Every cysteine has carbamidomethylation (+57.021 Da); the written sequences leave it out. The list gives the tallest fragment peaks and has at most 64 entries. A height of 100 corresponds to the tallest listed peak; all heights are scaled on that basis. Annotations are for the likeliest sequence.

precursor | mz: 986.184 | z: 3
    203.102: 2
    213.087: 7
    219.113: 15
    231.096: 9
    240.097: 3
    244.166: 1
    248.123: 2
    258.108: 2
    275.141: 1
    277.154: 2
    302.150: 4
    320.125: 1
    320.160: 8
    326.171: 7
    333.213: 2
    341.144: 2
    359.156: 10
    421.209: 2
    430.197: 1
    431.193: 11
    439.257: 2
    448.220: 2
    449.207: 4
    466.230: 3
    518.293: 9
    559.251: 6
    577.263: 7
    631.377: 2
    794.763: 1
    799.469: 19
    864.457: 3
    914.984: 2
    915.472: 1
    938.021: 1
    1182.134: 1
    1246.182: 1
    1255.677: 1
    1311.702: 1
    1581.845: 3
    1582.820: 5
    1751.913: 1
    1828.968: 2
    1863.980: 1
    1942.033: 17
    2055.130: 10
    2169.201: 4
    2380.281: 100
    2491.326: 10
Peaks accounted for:
- 333.213: y3 +SVK
- 518.293: y5 +GQ
- 631.377: y6 +I
- 799.469: y8 +PA
- 864.457: y16^2+
- 1828.968: y17 +T
- 914.984: y17^2+
- 1942.033: y18 +L
- 2055.130: y19 +I
- 2380.281: y22 +PDL
- 219.113: b2 +FA
- 320.160: b3 +T
- 449.207: b4 +E
- 577.263: b5 +Q
- 1182.134: y22-NH3^2+
- 2491.326: y23-NH3
- 302.150: b3-H2O
- 431.193: b4-H2O
- 559.251: b5-H2O
- 421.209: a4
- 203.102: internal-TE-CO
- 213.087: internal-PD
- 231.096: internal-TE
- 240.097: internal-EQ-H2O
- 258.108: internal-EQ
- 326.171: internal-PDL
- 341.144: internal-QPD
- 359.156: internal-TEQ
- 430.197: internal-ATEQ
- 439.257: internal-PDLI
Top candidate: FATEQPDLILTNGMAHRYVPAIGQSVK
Confidence in the match: probable, 90%
Molecular formula: C132H210N36O39S
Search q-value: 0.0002
Protein match: Copper-containing nitrite reductase (nirK, A0A060HKX3)
Position in protein: 204-230

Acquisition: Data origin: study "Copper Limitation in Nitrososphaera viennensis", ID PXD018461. Taxonomy: Nitrososphaera viennensis EN76. The study examines how the soil ammonia-oxidizing archaeon Nitrososphaera viennensis responds to copper limitation induced by the chelator TETA. Transcriptomics compared copper-limited and copper-replete cultures. Proteomics covered only two copper-limited cultures harvested on day 13, with no control proteomes. Enzyme: trypsin. Spectra from Q Exactive Plus. Fragments with a clear isotope pattern were recalculated as singly charged ions.